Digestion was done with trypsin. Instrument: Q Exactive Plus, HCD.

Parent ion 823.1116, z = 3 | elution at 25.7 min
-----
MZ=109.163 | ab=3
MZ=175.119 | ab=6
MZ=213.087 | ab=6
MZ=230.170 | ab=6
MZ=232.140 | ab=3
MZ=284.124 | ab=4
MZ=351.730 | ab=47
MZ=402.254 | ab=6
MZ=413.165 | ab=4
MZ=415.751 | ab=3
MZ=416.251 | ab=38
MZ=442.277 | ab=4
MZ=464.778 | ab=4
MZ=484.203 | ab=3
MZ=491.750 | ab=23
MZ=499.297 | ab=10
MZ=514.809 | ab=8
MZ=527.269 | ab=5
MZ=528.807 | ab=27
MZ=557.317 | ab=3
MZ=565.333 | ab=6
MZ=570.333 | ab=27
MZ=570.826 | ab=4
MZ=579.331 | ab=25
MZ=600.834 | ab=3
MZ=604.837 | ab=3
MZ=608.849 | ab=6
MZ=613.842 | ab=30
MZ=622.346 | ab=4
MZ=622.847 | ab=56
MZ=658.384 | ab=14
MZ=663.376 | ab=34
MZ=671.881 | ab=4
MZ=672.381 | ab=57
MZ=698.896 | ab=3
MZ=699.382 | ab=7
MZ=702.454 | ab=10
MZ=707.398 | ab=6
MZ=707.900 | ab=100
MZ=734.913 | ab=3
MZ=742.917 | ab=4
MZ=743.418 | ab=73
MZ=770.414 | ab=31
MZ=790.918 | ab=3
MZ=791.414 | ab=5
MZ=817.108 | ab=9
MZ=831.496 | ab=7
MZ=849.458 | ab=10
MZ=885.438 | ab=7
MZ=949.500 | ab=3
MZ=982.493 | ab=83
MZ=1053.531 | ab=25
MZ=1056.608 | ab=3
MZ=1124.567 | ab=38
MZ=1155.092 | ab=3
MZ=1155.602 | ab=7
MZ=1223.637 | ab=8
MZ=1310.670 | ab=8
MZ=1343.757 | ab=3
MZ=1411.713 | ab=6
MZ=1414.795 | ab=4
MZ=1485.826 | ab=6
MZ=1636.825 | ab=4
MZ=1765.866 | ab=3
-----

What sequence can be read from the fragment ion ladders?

The precursor appears at m/z 823.1116 with charge 3+; its neutral mass is 2466.313 Da.

y series, C-terminal residue first, counted from water plus a proton (19.018):
y1 175.119: +156.101 = R
y2 232.140: +57.021 = G
y4 442.277: +210.137 = a gap that could be L/I + P
y5 499.297: +57.020 = G
y6 570.333: +71.036 = A
y7 699.382: +129.049 = E
y8 770.414: +71.032 = A
y9 885.438: +115.024 = D
y10 982.493: +97.055 = P
y11 1053.531: +71.038 = A
y12 1124.567: +71.036 = A
y13 1223.637: +99.070 = V
y14 1310.670: +87.033 = S
y15 1411.713: +101.043 = T
y17 1636.825: +225.112 = a gap that could be P + Q
y18 1765.866: +129.041 = E
Last y ion to MH+: 701.45 = a gap that could be D + K(+229.16), after taking off the terminal +229.16

b series, N-terminal end first, starting from the mass of a proton (1.007):
b2 702.454: +701.447 = a gap that could be D + K(+229.16), after taking off the terminal +229.16
b3 831.496: +129.042 = E
b5 1056.608: +225.112 = a gap that could be P + Q
b(n) 1343.757: +287.149 = a gap that could be M + R
b(n) 1414.795: +71.038 = A
b(n) 1485.826: +71.031 = A

Result: [gap 701.447]E[gap 225.112]TSVAAPDAEAG[gap 210.137]GR, incomplete where a mass is shown.

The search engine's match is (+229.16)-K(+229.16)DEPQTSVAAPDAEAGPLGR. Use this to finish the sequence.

(+229.16)-K(+229.16)D accounts for the 701.447 gap (calc. 701.448).
PQ accounts for the 225.112 gap (calc. 225.111).
PL accounts for the 210.137 gap (calc. 210.137).
Total: 2466.312 Da calculated, 2466.313 Da from the precursor.

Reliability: secure
Explained peaks:
175.119: y(1)
232.140: y(2)
442.277: y(4)
499.297: y(5)
570.333: y(6)
699.382: y(7)
770.414: y(8)
885.438: y(9)
982.493: y(10)
491.750: y(10)++
1053.531: y(11)
527.269: y(11)++
1124.567: y(12)
1223.637: y(13)
1310.670: y(14)
1411.713: y(15)
1636.825: y(17)
1765.866: y(18)
702.454: b(2)
351.730: b(2)++
831.496: b(3)
416.251: b(3)++
464.778: b(4)++
1056.608: b(5)
528.807: b(5)++
579.331: b(6)++
622.847: b(7)++
1343.757: b(8)
672.381: b(8)++
1414.795: b(9)
707.900: b(9)++
1485.826: b(10)
743.418: b(10)++
849.458: b(12)++
949.500: b(14)++
613.842: b(7)-H2O++
663.376: b(8)-H2O++
698.896: b(9)-H2O++
817.108: precursor-H2O+++
213.087: internal-PD
284.124: internal-APD
413.165: internal-PDAE
484.203: internal-PDAEA
230.170: intact tag